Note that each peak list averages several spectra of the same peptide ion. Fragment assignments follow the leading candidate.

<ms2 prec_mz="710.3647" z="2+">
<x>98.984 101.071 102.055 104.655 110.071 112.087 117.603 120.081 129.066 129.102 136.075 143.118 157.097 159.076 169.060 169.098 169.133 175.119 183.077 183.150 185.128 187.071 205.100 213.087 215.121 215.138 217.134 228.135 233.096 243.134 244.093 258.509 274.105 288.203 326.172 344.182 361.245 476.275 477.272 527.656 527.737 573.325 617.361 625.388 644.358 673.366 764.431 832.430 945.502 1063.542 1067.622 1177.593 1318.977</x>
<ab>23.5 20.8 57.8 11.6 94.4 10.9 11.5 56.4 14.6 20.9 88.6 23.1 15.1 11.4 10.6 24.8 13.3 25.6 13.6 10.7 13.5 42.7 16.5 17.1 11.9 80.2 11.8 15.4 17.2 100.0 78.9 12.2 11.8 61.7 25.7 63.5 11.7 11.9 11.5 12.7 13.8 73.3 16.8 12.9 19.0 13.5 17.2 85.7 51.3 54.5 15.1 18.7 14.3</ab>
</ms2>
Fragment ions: 361.245 (y3) | 476.275 (y4) | 573.325 (y5) | 644.358 (y6) | 832.430 (y8) | 945.502 (y9) | 1177.593 (y11) | 243.134 (b2) | 344.182 (b3) | 129.102 (y1-H2O) | 326.172 (b3-H2O) | 215.138 (a2) | 102.055 (imm. E)
Top candidate: IETMLGMAPN[Deamidated]TLK
Certainty: very strong, 99%
Other candidates: none close
Modified residues: deamidation on N10
Formula: C61H106N14O20S2
Intensity explained: 39%
Bonds covered: 8 of 12
Source protein: Malate synthase G (glcB, P37330)
Protein positions: 409-421

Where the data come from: Species: Escherichia coli. MS/MS fragmentation: HCD.